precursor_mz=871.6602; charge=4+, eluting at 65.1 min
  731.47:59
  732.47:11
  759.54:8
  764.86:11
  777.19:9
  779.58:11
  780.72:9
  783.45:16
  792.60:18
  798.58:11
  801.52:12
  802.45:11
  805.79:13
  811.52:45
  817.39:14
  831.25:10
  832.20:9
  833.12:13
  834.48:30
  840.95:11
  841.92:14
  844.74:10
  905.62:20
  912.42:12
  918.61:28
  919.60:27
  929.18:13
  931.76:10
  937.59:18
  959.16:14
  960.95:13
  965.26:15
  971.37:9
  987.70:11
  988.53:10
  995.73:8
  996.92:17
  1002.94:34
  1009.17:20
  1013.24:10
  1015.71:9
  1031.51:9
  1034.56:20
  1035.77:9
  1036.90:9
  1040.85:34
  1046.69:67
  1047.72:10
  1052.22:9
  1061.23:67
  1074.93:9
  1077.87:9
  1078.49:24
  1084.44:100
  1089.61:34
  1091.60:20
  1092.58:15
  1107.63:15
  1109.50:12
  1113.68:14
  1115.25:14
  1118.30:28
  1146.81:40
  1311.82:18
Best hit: KESESC[Carbamidomethyl]DC[Carbamidomethyl]LQGFQLTHSLGGGTGS[Formyl]GMGTLLISK (0.75)
Fragment ions: b31³⁺ = 1084.44; b18²⁺ = 1061.23; b30³⁺ = 1046.69; y7 = 731.47; b21²⁺ = 1146.81; b19²⁺ = 1089.61; b20²⁺ = 1118.30; y11 = 1091.60; y10 = 1034.56; b25²⁺ = 1311.82; y11 iso1 = 1092.58; b16²⁺ = 960.95; b9 = 1109.50; y7 iso1 = 732.47

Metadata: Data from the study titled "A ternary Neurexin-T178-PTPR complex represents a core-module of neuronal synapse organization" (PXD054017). The study covers Mus musculus and Rattus norvegicus. The sample: material: brain membrane fraction; genotype: NRX3 knockout; treatment: affinity purification with anti-NRX3; method: Orbitrap Elite, CID top10. The protease used was trypsin. Note that fragmentation was by CID. Fragment masses are of low resolution, good to about 0.5 m/z.